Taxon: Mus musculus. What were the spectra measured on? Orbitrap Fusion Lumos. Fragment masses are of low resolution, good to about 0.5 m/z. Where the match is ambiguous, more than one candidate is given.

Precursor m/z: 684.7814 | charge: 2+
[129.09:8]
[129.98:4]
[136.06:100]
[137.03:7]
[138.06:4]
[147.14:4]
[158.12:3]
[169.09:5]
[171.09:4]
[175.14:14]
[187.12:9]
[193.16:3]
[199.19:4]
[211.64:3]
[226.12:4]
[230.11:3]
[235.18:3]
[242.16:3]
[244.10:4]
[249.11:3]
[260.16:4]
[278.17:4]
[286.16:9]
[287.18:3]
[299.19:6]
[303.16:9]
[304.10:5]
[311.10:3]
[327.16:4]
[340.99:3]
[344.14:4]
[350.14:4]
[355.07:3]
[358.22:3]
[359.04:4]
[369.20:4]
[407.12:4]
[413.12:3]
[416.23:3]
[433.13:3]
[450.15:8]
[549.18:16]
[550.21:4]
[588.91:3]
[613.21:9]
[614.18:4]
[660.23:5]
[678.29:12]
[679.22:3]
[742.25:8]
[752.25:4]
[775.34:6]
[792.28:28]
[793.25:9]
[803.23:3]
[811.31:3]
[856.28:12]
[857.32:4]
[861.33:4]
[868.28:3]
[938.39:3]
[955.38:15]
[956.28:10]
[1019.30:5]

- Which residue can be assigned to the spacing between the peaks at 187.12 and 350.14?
  A residue mass of 163.06, that of tyrosine (Y), matches the observed gap of 163.02.

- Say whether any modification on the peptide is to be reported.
  Yes, the peptide carries oxidation on M8.

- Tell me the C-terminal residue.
  Arginine, symbol R.

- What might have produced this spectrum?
  - EGYYNEYM[Oxidation]QR | 99%

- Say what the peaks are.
  175.14: y(1) +R, 303.16: y(2) +Q, 450.15: y(3) +M[Oxidation], 613.21: y(4) +Y, 742.25: y(5) +E, 856.28: y(6) +N, 1019.30: y(7) +Y, 187.12: b(2) +EG, 350.14: b(3) +Y, 158.12: y(1)-NH3, 286.16: y(2)-NH3, 433.13: y(3)-NH3, 169.09: b(2)-H2O, 136.06: imm Y, 614.18: y(4) M+1, 857.32: y(6) M+1

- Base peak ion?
  The annotation at m/z 136.06 is imm Y, which stands for the immonium ion of tyrosine.

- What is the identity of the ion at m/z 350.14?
  That's b(3) at m/z 350.14, in other words the first 3 residues (EGY), charge 1+.